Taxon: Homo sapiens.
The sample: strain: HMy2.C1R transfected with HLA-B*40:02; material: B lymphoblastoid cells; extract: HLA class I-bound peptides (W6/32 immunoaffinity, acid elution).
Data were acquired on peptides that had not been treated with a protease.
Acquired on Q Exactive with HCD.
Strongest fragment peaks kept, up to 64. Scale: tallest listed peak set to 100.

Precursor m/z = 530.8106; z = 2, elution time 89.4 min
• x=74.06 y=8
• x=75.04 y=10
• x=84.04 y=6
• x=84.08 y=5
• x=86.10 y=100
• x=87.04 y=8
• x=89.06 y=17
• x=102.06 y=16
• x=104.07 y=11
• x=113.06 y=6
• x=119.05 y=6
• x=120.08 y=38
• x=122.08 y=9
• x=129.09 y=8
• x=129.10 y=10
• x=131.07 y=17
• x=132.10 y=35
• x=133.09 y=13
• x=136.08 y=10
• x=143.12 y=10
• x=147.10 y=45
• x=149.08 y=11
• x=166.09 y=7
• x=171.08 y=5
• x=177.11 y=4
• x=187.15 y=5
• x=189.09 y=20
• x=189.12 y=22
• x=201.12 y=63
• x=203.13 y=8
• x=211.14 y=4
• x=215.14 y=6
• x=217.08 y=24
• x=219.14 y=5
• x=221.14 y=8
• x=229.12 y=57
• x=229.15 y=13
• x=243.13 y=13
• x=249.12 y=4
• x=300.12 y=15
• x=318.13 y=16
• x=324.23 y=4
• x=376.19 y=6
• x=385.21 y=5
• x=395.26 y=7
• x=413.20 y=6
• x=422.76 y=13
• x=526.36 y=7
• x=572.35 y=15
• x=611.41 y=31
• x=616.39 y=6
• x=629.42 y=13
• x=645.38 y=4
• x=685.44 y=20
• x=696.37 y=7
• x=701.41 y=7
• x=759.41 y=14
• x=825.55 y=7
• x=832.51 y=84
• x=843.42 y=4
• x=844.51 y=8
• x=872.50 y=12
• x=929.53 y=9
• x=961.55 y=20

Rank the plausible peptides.
  VEFLRNIGL (confidence 99%)

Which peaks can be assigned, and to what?
84.04 E-H2O immonium, 86.10 L/I immonium, 102.06 E immonium, 120.08 F immonium, 132.10 y1+, 189.12 y2+, 201.12 a2+, 229.12 b2+, 376.19 b3+, 572.35 y5+, 645.38 b5+, 685.44 y6+, 759.41 b6+, 832.51 y7+, 844.51 a7+, 872.50 b7+, 929.53 b8+, 961.55 y8+

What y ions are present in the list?
y1, y2, y5, y6, y7 and y8.

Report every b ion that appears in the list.
b2, b3, b5, b6, b7 and b8.

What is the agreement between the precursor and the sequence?
The calculated m/z is 530.8111, so the error is -1.0 ppm.

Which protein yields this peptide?
Sacsin (SACS, Q9NZJ4), residues 3583 to 3591.